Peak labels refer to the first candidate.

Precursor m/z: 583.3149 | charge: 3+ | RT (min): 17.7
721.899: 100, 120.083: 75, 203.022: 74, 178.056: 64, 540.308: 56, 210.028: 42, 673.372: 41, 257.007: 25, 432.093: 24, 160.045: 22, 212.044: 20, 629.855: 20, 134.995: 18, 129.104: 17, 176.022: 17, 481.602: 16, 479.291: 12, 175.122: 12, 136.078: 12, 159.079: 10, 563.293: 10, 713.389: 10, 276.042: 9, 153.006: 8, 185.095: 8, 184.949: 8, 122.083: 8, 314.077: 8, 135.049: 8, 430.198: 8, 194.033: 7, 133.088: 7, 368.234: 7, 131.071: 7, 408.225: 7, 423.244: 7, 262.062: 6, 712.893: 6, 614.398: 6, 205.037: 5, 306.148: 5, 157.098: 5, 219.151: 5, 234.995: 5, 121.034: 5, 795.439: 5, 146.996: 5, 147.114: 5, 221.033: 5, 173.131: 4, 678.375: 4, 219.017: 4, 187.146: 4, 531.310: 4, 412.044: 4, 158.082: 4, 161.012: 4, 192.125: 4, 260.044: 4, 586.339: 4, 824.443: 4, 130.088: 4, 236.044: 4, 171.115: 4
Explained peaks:
120.083,F immonium
159.079,b2
175.122,y1
306.148,b3
479.291,y8++
481.602,y13+++
586.339,y10++
629.855,y11++
673.372,y12++
712.893,y13-H2O++
713.389,y13-NH3++
721.899,y13++
795.439,y14++
Top hit: TGFPSSVDRVNTALQR
Confidence: 90%
Competing matches: nothing close
Modifications: none
Elemental formula: C74H122N24O25
Error: +12.3 ppm
Share of listed intensity explained: 34%
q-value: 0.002
Source protein: Protein ITPRID2 (Itprid2, Q922B9)
Protein's organism: Mus musculus
Measured neutral mass: 1746.923 Da
Residues whose order the peaks leave open: T1-G2, V7-D8, R9-Q15

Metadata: The sample material stems from Mus musculus. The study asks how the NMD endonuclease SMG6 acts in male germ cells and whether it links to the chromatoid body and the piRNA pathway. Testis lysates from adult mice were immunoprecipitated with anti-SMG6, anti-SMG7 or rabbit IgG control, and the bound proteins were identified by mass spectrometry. Proteins were subjected to digestion with trypsin. The instrument was LTQ Orbitrap Elite, and the fragmentation method was HCD.